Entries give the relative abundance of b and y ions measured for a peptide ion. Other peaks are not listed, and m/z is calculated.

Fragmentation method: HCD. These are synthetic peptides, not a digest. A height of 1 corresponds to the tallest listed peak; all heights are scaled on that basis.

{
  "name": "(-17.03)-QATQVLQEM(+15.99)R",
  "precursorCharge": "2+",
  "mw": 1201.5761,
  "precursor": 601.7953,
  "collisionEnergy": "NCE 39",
  "mass_to_charge": [175.119,183.076,284.124,322.154,412.183,451.197,511.251,579.255,692.340,791.408],
  "y": [1.00,0.40,0.74,0.39,0.87,0.39,0.35,0.72,1.00,0.35],
  "assignment": ["y1","b2","b3","y2","b4","y3","b5","y4","y5","y6"]
}

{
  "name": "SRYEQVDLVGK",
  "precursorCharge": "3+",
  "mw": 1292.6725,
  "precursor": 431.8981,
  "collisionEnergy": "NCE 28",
  "mass_to_charge": [147.113,204.134,208.647,244.140,266.160,268.627,303.203,332.656,382.190,407.204,416.287,439.704,531.314,536.246,630.382,664.305,758.441,763.373,878.400,991.484],
  "y": [0.14,0.59,0.02,0.17,0.01,0.05,0.46,0.12,0.02,0.15,0.30,0.01,1.00,0.60,0.32,0.91,0.02,0.05,0.12,0.03],
  "assignment": ["y1","y2","y4(2+)","b2","y5(2+)","b4(2+)","y3","b5(2+)","b6(2+)","b3","y4","b7(2+)","y5","b4","y6","b5","y7","b6","b7","b8"]
}

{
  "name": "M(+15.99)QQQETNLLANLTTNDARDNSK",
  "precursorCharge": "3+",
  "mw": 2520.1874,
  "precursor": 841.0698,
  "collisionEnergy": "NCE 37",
  "mass_to_charge": [147.113,234.145,276.101,345.680,348.188,404.160,463.215,510.739,532.218,561.263,617.805,619.316,661.261,674.826,690.353,762.309,805.380,876.352,880.450,919.423,989.436,1020.470,1121.518,1123.554,1234.602,1348.645,1419.682,1532.766],
  "y": [0.15,0.10,0.54,0.06,0.15,0.35,0.15,0.06,0.11,0.11,0.06,0.07,0.11,0.06,0.91,0.07,0.16,0.25,0.07,0.22,0.14,0.54,1.00,0.08,0.30,0.52,0.53,0.17],
  "assignment": ["y1","y2","b2","y6(2+)","y3","b3","y4","y9(2+)","b4","y10(2+)","y11(2+)","y5","b5","y12(2+)","y6","b6","y7","b7","y16(2+)","y8","b8","y9","y10","y20(2+)","y11","y12","y13","y14"]
}

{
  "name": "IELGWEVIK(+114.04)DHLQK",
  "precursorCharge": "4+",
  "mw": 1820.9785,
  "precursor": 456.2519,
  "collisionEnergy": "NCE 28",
  "mass_to_charge": [147.113,243.134,263.161,275.171,332.526,356.218,365.549,388.255,413.239,441.743,470.589,489.597,498.285,525.314,527.291,547.819,599.319,612.341,640.341,705.380,728.361,733.891,827.430,882.479,995.563,1094.632],
  "y": [0.15,0.35,0.02,0.07,0.04,0.06,0.07,0.06,0.13,0.36,0.04,0.02,1.00,0.10,0.06,0.77,0.15,0.32,0.18,0.08,0.14,0.30,0.03,0.26,0.06,0.02],
  "assignment": ["y1","b2","y4(2+)","y2","y7(3+)","b3","y8(3+)","y3","b4","y6(2+)","y10(3+)","y11(3+)","y7(2+)","y4","y12(3+)","y8(2+)","b5","y9(2+)","y5","y10(2+)","b6","y11(2+)","b7","y6","y7","y8"]
}

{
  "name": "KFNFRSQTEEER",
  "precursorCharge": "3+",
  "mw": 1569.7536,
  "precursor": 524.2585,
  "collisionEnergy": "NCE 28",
  "mass_to_charge": [175.119,276.171,304.162,433.204,517.747,562.247,591.281,634.307,648.302,663.294,721.837],
  "y": [0.11,0.03,0.20,0.06,0.03,0.03,0.09,0.09,0.57,0.03,1.00],
  "assignment": ["y1","b2","y2","y3","y8(2+)","y4","y9(2+)","b10(2+)","y10(2+)","y5","y11(2+)"]
}

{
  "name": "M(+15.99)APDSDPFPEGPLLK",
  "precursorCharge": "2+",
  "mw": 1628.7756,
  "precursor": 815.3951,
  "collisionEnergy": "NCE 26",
  "mass_to_charge": [147.113,219.080,260.197,316.133,431.159,470.334,499.289,518.192,527.355,633.218,656.398,706.359,741.877,753.451,877.340,900.519,997.572,1103.435,1112.599,1199.631,1314.658,1411.710,1482.747],
  "y": [0.03,0.21,0.02,0.01,0.02,0.03,0.01,0.03,0.08,0.12,0.01,1.00,0.03,0.25,0.05,0.03,0.54,0.02,0.07,0.08,0.04,0.30,0.01],
  "assignment": ["y1","b2","y2","b3","b4","y4","y9(2+)","b5","y5","b6","y6","y13(2+)","y14(2+)","y7","b8","y8","y9","b10","y10","y11","y12","y13","y14"]
}

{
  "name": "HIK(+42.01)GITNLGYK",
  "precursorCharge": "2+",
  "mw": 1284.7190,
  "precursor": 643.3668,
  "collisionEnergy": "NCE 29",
  "mass_to_charge": [147.113,251.150,310.176,367.198,403.730,421.256,460.272,478.277,480.282,488.782,518.295,574.837,591.361,594.325,692.409,695.372,806.452,808.456,865.478,919.536,976.557,1035.583,1139.621,1148.667],
  "y": [0.18,0.68,0.15,0.19,0.02,0.12,0.05,0.03,0.09,0.05,0.06,0.14,0.09,0.06,0.04,0.11,0.17,0.03,0.40,0.10,0.24,1.00,0.11,0.23],
  "assignment": ["y1","b2","y2","y3","b7(2+)","b3","b8(2+)","b4","y4","b9(2+)","y9(2+)","y10(2+)","b5","y5","b6","y6","b7","y7","y8","b8","b9","y9","b10","y10"]
}

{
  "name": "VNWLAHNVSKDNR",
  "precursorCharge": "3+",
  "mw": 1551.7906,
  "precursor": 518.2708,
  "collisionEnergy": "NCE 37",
  "mass_to_charge": [175.119,214.119,289.162,400.198,404.189,416.717,485.247,520.765,532.284,577.307,619.316,670.347,718.384,721.378,727.368,832.427,969.486,1040.523,1153.607],
  "y": [0.15,0.29,1.00,0.05,0.14,0.02,0.56,0.41,0.11,0.31,0.59,0.17,0.39,0.03,0.10,0.77,0.27,0.39,0.09],
  "assignment": ["y1","b2","y2","b3","y3","y7(2+)","y8(2+)","y9(2+)","y4","y10(2+)","y5","y11(2+)","y6","b6","y12(2+)","y7","y8","y9","y10"]
}

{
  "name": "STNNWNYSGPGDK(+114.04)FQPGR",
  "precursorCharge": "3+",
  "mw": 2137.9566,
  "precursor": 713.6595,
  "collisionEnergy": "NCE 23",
  "mass_to_charge": [189.087,329.193,417.173,423.733,457.252,558.283,586.794,603.252,604.320,630.310,711.842,768.863,861.903,918.924,975.946,1115.559,1172.581,1259.613],
  "y": [0.23,0.60,0.15,0.07,0.15,0.44,0.44,0.17,0.23,0.55,0.48,1.00,0.88,0.48,0.62,0.12,0.12,0.11],
  "assignment": ["b2","y3","b4","y6(2+)","y4","y9(2+)","y10(2+)","b5","y5","y11(2+)","y12(2+)","y13(2+)","y14(2+)","y15(2+)","y16(2+)","y9","y10","y11"]
}

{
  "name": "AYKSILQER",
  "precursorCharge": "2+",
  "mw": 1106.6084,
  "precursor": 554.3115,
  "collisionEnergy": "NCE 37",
  "mass_to_charge": [175.119,235.108,304.162,432.220,437.261,450.235,518.793,545.304,658.388,745.420,873.515,1036.579],
  "y": [0.11,0.02,0.03,0.09,0.09,0.04,0.01,0.23,0.23,1.00,0.33,0.02],
  "assignment": ["y1","b2","y2","y3","y7(2+)","b4","y8(2+)","y4","y5","y6","y7","y8"]
}

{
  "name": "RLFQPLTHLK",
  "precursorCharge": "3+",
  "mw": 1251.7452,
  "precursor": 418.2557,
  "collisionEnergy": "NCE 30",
  "mass_to_charge": [147.113,199.132,209.134,249.655,260.197,270.192,273.163,321.690,354.724,397.256,417.261,498.303,545.319,611.388,708.440,856.504],
  "y": [0.09,0.02,0.02,0.05,0.13,0.41,0.14,0.02,0.29,0.18,1.00,0.62,0.82,0.25,0.74,0.02],
  "assignment": ["y1","y3(2+)","b3(2+)","y4(2+)","y2","b2","b4(2+)","b5(2+)","y6(2+)","y3","b3","y4","b4","y5","y6","b7"]
}

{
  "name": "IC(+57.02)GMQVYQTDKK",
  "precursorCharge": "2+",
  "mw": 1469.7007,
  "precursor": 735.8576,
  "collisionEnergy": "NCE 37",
  "mass_to_charge": [147.113,274.122,275.208,331.143,390.235,462.184,491.282,570.790,590.242,599.300,619.341,679.316,689.311,782.404,881.473,1009.531,1140.572,1197.593,1357.624],
  "y": [0.22,0.49,0.81,0.93,0.24,0.06,0.63,0.02,0.06,0.04,0.34,0.08,0.05,1.00,0.58,0.30,0.15,0.59,0.13],
  "assignment": ["y1","b2","y2","b3","y3","b4","y4","y9(2+)","b5","y10(2+)","y5","y11(2+)","b6","y6","y7","y8","y9","y10","y11"]
}

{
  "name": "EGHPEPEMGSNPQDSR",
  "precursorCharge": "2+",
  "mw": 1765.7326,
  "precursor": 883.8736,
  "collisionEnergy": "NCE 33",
  "mass_to_charge": [175.119,262.151,324.130,377.178,421.183,550.226,602.289,609.264,716.332,722.312,776.321,790.842,819.352,860.386,907.361,991.426,1120.469,1165.458,1217.521,1346.564,1443.617,1505.596],
  "y": [0.04,0.37,0.93,0.04,0.05,0.28,0.18,0.31,0.03,0.16,0.02,0.16,0.04,0.16,0.03,0.13,0.05,0.04,0.81,0.13,1.00,0.06],
  "assignment": ["y1","y2","b3","y3","b4","b5","y5","y11(2+)","y6","y13(2+)","b7","y14(2+)","y15(2+)","y8","b8","y9","y10","b11","y11","y12","y13","b14"]
}

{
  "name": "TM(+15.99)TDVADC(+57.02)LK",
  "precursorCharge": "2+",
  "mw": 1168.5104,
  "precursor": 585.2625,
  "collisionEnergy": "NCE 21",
  "mass_to_charge": [147.113,249.090,260.197,350.138,420.228,465.165,534.739,535.254,564.233,606.292,635.271,705.360,750.297,820.387,921.435,1023.412],
  "y": [0.04,0.61,0.02,0.11,0.06,0.09,0.09,0.14,0.10,0.29,0.03,0.13,0.03,0.20,1.00,0.02],
  "assignment": ["y1","b2","y2","b3","y3","b4","y9(2+)","y4","b5","y5","b6","y6","b7","y7","y8","b9"]
}